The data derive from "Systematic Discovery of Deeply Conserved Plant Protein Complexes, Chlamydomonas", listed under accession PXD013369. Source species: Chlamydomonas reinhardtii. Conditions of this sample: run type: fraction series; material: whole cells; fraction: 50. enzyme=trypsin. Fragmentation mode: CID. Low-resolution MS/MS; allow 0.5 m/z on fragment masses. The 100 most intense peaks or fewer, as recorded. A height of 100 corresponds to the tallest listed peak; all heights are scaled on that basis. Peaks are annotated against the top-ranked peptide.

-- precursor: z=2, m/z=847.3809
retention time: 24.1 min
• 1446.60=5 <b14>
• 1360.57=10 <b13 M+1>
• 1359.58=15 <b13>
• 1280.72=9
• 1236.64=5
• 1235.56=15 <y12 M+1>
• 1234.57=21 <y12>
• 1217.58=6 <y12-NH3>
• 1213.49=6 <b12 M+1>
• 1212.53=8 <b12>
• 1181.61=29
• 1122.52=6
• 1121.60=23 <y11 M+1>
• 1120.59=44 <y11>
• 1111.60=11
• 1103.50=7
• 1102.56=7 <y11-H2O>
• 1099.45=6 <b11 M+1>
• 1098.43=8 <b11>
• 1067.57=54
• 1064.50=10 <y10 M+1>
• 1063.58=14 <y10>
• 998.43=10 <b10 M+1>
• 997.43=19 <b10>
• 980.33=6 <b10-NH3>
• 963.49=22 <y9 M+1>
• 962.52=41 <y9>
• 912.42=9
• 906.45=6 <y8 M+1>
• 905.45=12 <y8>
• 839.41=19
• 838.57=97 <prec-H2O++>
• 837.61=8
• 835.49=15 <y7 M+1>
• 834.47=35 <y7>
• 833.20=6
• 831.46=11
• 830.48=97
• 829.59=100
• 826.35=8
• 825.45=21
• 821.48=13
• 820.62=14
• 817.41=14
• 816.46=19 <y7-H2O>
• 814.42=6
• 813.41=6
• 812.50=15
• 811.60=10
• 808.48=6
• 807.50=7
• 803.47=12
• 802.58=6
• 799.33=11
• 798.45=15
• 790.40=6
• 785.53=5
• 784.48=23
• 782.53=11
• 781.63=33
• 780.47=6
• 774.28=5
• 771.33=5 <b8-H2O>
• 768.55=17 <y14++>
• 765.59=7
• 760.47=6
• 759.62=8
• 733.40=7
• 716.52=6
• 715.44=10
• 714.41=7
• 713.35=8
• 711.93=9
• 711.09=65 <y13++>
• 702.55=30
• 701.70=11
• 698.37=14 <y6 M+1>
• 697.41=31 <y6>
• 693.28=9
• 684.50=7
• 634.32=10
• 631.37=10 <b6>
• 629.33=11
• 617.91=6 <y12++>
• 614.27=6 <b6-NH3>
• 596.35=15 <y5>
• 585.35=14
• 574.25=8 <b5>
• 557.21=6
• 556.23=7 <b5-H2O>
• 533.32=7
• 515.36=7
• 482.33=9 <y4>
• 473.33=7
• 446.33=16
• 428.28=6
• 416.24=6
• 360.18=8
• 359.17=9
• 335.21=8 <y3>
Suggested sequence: TGDWNGTGAHTNFSTK
Probability correct: 99%
PTMs: none
Calculated mass: 1692.7492 Da
Mass error: -1.2 ppm
Cleavages seen: 13 of 15
Observed mass: 1692.747 Da
Order not fixed by the main ion series: T1-G2, T15-K16